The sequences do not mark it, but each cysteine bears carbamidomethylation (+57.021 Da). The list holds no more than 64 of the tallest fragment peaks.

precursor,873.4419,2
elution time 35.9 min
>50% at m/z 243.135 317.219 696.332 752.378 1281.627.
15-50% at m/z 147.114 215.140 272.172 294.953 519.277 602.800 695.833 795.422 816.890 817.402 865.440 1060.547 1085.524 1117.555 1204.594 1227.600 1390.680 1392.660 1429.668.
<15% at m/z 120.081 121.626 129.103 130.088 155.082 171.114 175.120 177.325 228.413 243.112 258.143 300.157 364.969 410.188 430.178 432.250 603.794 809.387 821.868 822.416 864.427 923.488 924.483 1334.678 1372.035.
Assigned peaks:
m/z 129.103: y1-H2O
m/z 130.088: y1-NH3
m/z 147.114: y1
m/z 171.114: int(LG)
m/z 215.140: a2
m/z 243.135: b2
m/z 300.157: int(ELG)
m/z 317.219: y3
m/z 432.250: y4
m/z 519.277: y5
m/z 602.800: y11++
m/z 695.833: y13++
m/z 696.332: y13++ 13C
m/z 752.378: y14++
m/z 795.422: y7
m/z 816.890: y15++
m/z 864.427: prec-H2O++
m/z 923.488: y8
m/z 1060.547: y9
m/z 1117.555: y10
m/z 1204.594: y11
m/z 1227.600: b11
m/z 1390.680: y13
m/z 1429.668: b13
Assignment: LELGESGHQYLSDGLK, very strong
Calculated monoisotopic mass: 1744.8632 Da; Intensity explained: 68%; Bonds covered: 12 of 15; Protein: Transcription factor E2F3 (E2F3, O00716); Protein's organism: Homo sapiens; Residues the ladder does not order: G4-E5, Y10-L11, G14-L15

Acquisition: The material is from Homo sapiens. The proteins were cleaved with trypsin. Precursor fragmentation: HCD.